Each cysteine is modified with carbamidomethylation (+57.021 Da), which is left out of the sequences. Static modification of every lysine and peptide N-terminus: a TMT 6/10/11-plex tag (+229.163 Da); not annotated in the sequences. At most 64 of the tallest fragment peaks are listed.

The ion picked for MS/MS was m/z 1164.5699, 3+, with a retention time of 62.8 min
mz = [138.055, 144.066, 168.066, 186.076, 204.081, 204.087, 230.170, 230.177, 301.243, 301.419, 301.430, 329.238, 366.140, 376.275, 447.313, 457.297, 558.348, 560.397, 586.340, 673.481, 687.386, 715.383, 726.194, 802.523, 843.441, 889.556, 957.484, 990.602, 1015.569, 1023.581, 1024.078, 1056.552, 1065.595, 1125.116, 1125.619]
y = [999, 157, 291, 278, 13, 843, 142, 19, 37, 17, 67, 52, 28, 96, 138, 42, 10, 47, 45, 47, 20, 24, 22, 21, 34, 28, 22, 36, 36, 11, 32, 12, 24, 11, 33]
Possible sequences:
  VQEEQNVTSELIAK carrying about 1445 Da of N-glycan of unsettled composition, taking the precursor as the M+1 isotope peak (prob. 90%)
Measured neutral mass: 3490.688 Da
Assignments:
138.055 oxonium HexNAc fragment
204.087 oxonium HexNAc
168.066 oxonium HexNAc-2H2O
186.076 oxonium HexNAc-H2O
144.066 oxonium HexNAc fragment
230.170 cleaved tag
447.313 y2
376.275 y1
329.238 b1
673.481 y4
560.397 y3
586.340 b3
457.297 b2
301.243 a1
990.602 y7
843.441 b5
366.140 oxonium HexHexNAc
889.556 y6
715.383 b4
957.484 b6
802.523 y5
687.386 a4
1056.552 b7
1023.581 Y0^2
1125.116 Y1^2
558.348 a3

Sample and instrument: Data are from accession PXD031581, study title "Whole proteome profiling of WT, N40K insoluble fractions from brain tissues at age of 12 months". Organism of origin: Mus musculus. Sample details: run type: fraction series; material: hippocampus; time: 12 months of age; extract: RIPA-insoluble fraction (8 M urea, 2% SDS); tmt mix: wild type and N40K transgenic; fraction: 30. Proteolysis was carried out with trypsin. Instrument: Q Exactive HF (fragmentation by HCD).